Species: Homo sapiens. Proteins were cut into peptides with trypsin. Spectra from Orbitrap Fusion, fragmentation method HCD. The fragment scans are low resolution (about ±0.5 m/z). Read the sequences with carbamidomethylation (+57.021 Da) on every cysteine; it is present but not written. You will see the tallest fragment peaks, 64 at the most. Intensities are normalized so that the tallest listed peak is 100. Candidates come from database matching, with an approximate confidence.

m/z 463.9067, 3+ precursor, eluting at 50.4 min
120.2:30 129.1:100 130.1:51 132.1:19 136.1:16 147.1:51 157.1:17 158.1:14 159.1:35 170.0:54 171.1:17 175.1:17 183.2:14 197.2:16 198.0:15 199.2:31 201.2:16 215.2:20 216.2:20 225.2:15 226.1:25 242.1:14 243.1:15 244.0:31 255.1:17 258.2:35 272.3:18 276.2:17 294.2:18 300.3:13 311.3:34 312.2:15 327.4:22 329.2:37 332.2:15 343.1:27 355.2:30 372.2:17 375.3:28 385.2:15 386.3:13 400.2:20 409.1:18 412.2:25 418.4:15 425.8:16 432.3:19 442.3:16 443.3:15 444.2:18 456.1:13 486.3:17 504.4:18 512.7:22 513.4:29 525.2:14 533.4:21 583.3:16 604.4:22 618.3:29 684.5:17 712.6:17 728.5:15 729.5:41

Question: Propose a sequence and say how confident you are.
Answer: QSIMAIQNEVEK
P(correct): 99%

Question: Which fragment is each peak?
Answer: 129.1 -> y_1-H2O, 147.1 -> y_1, 216.2 -> b_2, 276.2 -> y_2, 329.2 -> b_3, 375.3 -> y_3, 442.3 -> b_4-H2O, 486.3 -> y_4-H2O, 504.4 -> y_4, 618.3 -> y_5

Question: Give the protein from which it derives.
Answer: Alpha-actinin-2 (ACTN2, P35609), residues 573 to 584.